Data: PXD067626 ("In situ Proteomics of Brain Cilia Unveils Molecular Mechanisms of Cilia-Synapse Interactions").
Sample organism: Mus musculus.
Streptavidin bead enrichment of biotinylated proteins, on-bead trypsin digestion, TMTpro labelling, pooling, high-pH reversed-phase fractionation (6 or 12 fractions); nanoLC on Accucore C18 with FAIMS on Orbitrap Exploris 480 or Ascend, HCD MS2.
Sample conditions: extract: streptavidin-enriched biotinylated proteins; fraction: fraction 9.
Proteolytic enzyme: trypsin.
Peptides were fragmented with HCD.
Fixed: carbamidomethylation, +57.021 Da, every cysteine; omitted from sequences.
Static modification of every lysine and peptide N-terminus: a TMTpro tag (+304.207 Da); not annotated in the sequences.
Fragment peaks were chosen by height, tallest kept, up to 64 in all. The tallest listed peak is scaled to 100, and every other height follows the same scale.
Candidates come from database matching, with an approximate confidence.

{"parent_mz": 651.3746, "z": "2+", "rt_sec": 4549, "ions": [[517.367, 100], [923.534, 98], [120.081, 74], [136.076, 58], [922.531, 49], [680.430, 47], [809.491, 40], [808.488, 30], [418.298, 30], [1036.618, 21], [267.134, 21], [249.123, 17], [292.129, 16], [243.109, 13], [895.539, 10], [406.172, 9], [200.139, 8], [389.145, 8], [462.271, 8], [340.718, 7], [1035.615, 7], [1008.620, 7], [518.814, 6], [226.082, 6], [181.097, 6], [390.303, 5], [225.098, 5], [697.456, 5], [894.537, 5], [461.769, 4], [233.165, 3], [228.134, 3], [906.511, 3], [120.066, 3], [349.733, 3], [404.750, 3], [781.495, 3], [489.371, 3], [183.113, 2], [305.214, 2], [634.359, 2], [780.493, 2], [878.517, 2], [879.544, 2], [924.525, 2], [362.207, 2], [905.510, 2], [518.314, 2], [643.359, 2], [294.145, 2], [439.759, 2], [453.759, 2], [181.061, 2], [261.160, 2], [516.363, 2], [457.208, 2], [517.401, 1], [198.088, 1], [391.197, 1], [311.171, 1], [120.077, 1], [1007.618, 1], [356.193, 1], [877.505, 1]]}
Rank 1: LVYQNIFT
Conf.: very high, 99%
Mods: only the fixed ones | Error: -0.4 ppm | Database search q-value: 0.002 | Specificity: one end was not made by the enzyme | Residues whose order the peaks leave open: none
Marked peaks:
y_1	120.066
y_2	267.134
b_1	418.298
b_2	517.367
b_3	680.430
b_4	808.488
b_5	922.531
b_6	1035.615
y_2-H2O	249.123
y_3-H2O	362.207
b_5-NH3	905.510
a_1	390.303
a_2	489.371
a_4	780.493
a_5	894.537
a_6	1007.618
internal NI-CO	200.139
internal NI	228.134
internal IF-CO	233.165
internal QN	243.109
internal IF	261.160
internal YQ	292.129
internal QNI	356.193
internal VYQ	391.197
internal YQN	406.172
Imm-F	120.081
Imm-Y	136.076
intact tag	305.214